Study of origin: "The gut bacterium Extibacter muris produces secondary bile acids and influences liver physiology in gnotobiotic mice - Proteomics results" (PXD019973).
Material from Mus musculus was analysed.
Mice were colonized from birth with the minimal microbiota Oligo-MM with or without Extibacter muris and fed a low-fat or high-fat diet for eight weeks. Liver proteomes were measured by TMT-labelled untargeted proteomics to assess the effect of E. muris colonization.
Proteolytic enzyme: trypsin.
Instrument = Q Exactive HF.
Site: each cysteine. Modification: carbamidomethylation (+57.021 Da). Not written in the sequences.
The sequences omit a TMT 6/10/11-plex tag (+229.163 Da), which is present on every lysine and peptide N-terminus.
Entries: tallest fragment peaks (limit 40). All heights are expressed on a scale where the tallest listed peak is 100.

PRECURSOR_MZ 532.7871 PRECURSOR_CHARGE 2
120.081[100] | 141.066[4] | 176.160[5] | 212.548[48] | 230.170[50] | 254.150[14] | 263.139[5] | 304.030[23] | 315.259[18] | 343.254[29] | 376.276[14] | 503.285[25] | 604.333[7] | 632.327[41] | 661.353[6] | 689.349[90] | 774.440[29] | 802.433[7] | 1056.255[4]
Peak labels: 263.139 (y2); 343.254 (b1); 503.285 (b2); 632.327 (b3); 689.349 (b4); 802.433 (b5); 315.259 (a1); 604.333 (a3); 661.353 (a4); 774.440 (a5); 120.081 (imm(F)); 230.170 (whole tag)
Suggested sequence: ICEGLFP
Certainty: confident, 99%
Competing matches: n/a
PTMs: only the fixed ones | Molecular formula: C46[13C]4H78N9[15N]O13S | Monoisotopic mass: 1063.5575 Da | Source protein: Phosphomannomutase 2 (Pmm2, Q9Z2M7) | Residues: 236-242 | Taxon: Mus musculus